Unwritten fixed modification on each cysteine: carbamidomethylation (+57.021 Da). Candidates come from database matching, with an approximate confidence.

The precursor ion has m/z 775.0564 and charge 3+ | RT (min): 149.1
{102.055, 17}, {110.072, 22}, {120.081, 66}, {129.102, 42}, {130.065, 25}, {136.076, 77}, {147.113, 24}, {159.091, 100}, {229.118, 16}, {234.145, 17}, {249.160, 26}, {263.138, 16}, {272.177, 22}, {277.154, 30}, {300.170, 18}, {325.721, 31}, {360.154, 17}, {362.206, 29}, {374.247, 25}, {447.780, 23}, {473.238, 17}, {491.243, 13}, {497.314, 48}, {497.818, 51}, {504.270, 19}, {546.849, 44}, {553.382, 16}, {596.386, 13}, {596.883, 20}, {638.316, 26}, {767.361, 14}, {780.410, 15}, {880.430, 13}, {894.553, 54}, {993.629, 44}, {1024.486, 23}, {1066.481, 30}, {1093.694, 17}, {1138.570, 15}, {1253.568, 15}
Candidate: WIVPDFIWEIDEYIDLEK
Reliability: 0.90
Modifications: none
Error: +0.6 ppm
Matched intensity: 40%
Bonds covered: 5 of 17
Measured neutral mass: 2322.147 Da
Stretches of unproven order: W1-I2, V3-I10, D11-E12, Y13-I14, D15-E17
Fragment annotation: 102.055 Imm-E; 120.081 Imm-F; 129.102 y1-18; 136.076 Imm-Y; 147.113 y1; 159.091 Imm-W; 272.177 a2; 300.170 b2; 360.154 PDF internal; 473.238 PDFI internal; 504.270 y4; 780.410 y6; 1024.486 y8

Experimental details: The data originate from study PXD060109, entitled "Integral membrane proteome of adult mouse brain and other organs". Sampled organism(s): Mus musculus. Conditions of this sample: genotype: wild type; material: heart; extract: integral membrane fraction (carbonate-extracted); time: adult. The proteins had been digested by trypsin.